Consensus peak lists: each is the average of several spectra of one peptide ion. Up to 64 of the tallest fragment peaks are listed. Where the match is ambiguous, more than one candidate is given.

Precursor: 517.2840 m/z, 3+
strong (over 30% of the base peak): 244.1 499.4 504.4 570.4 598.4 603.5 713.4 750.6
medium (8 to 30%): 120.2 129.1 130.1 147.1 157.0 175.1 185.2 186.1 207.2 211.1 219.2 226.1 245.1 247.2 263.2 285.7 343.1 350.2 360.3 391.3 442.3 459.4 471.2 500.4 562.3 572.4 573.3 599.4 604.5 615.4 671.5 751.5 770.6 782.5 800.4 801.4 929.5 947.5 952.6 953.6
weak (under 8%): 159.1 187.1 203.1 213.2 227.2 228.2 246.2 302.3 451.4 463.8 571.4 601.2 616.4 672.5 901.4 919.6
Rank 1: ARDVGVN[Deamidated]SFVLFPK (99%)
Molecular formula: C72H112N18O20
Monoisotopic mass: 1548.8300 Da
Matched intensity: 61%
Order taken from the database: A1-R2
Fragment annotation: 120.2 [immonium F]; 147.1 [y1]; 228.2 [b2]; 244.1 [y2]; 302.3 [y5++]; 343.1 [b3]; 391.3 [y3]; 442.3 [b4]; 499.4 [b5]; 500.4 [b5 isotope]; 504.4 [y4]; 570.4 [a6]; 598.4 [b6]; 599.4 [b6 isotope]; 603.5 [y5]; 713.4 [b7]; 750.6 [y6]; 751.5 [y6 isotope]; 800.4 [b8]; 801.4 [b8 isotope]; 929.5 [b9-H2O]; 947.5 [b9]; 952.6 [y8]; 953.6 [y8 isotope]

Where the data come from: Sample species: Zea mays. Spectra were acquired by HCD fragmentation. Fragment masses are of low resolution, good to about 0.5 m/z.